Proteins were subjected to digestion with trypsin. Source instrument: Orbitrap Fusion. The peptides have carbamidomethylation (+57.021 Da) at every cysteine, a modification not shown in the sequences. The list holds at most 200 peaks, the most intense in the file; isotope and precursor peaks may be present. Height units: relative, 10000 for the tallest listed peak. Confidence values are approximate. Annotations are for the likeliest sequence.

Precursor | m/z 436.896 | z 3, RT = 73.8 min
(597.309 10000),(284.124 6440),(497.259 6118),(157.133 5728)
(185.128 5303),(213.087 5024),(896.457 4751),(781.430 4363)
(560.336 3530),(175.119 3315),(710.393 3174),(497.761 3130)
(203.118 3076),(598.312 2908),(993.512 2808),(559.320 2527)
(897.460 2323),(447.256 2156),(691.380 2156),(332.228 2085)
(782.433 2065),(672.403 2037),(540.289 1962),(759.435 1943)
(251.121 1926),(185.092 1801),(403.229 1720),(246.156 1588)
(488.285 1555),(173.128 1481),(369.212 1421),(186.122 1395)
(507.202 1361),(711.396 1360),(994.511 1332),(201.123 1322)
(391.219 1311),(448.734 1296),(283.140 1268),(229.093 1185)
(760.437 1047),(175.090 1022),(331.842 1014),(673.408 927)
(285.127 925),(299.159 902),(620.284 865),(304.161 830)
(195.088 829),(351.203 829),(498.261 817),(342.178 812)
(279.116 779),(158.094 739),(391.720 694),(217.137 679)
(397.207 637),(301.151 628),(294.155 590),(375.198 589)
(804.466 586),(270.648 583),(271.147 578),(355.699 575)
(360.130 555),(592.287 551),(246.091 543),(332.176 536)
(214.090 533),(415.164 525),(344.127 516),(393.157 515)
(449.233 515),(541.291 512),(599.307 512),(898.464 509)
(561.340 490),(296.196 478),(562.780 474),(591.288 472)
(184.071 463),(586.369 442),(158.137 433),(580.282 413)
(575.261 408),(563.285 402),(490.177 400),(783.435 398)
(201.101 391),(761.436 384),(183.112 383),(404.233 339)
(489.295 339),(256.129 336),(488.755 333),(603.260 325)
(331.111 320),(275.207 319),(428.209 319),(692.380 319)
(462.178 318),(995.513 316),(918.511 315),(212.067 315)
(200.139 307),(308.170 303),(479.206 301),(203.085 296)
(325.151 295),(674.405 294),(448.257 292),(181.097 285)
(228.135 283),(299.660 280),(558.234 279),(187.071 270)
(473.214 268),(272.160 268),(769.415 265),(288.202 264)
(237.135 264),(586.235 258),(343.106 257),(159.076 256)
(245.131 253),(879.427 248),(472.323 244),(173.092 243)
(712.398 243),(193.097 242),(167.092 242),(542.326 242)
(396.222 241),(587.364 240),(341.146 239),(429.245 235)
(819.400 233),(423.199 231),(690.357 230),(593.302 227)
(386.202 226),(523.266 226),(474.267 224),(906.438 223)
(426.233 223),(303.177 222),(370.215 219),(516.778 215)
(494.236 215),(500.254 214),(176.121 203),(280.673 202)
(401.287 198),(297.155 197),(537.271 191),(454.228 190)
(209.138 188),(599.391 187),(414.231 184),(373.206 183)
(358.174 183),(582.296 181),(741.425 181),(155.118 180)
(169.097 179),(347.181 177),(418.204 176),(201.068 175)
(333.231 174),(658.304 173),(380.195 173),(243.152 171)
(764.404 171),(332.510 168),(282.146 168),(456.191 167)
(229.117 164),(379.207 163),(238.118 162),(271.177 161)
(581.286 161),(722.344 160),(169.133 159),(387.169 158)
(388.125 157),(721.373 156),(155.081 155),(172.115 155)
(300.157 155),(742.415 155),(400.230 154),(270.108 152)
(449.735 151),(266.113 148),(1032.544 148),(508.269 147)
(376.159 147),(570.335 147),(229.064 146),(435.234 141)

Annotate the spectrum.
mz,ion
157.13,a2+
158.09,y1-NH3+
158.14,a2+ isotope
159.08,int. DA-CO
167.09,int. GH-CO
175.09,int. AM-CO
175.12,y1+
176.12,y1+ isotope
185.09,int. PD-CO
185.13,b2+
187.07,int. DA
195.09,int. GH
201.12,int. VE-CO
203.09,int. AM
209.14,int. HV-CO
213.09,int. PD
214.09,int. PD isotope
229.12,int. VE
237.14,int. HV
270.65,y4++
284.12,int. PDA
285.13,int. PDA isotope
294.16,int. GHV
299.16,y5++
299.66,y5++ isotope
300.16,int. DAI
304.16,y2+
308.17,int. IGH
331.84,y9+++
332.18,y9+++ isotope
332.51,y9+++ 2nd isotope
344.13,int. MPD
355.70,y6++
379.21,int. AIGH
386.20,y3-NH3+
391.22,y7++
391.72,y7++ isotope
397.21,int. PDAI
403.23,y3+
404.23,y3+ isotope
415.16,int. AMPD
423.20,int. GHVE
448.73,y8++
449.23,y8++ isotope
449.74,y8++ 2nd isotope
454.23,int. PDAIG
497.26,y9++
497.76,y9++ isotope
498.26,y9++ 2nd isotope
523.27,y4-NH3+
540.29,y4+
541.29,y4+ isotope
562.78,y10++
563.29,y10++ isotope
580.28,y5-NH3+
581.29,y5-NH3+ isotope
591.29,int. PDAIGH
597.31,y5+
598.31,y5+ isotope
710.39,y6+
711.40,y6+ isotope
712.40,y6+ 2nd isotope
764.40,y7-NH3+
781.43,y7+
782.43,y7+ isotope
783.44,y7+ 2nd isotope
879.43,y8-NH3+
896.46,y8+
897.46,y8+ isotope
898.46,y8+ 2nd isotope
993.51,y9+
994.51,y9+ isotope
995.51,y9+ 2nd isotope

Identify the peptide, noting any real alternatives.
LAMPDAIGHVER, 0.99
Probably mixed in: FMNNLMIDGKK (3+), giving y2+ 275.21, b2+ 279.12, y3+ 332.23, b3+ 393.16, y4+ 447.26, b4+ 507.20, y5+ 560.34, b5+ 620.28, y6+ 691.38, y7+ 804.47, y8+ 918.51, y9+ 1032.54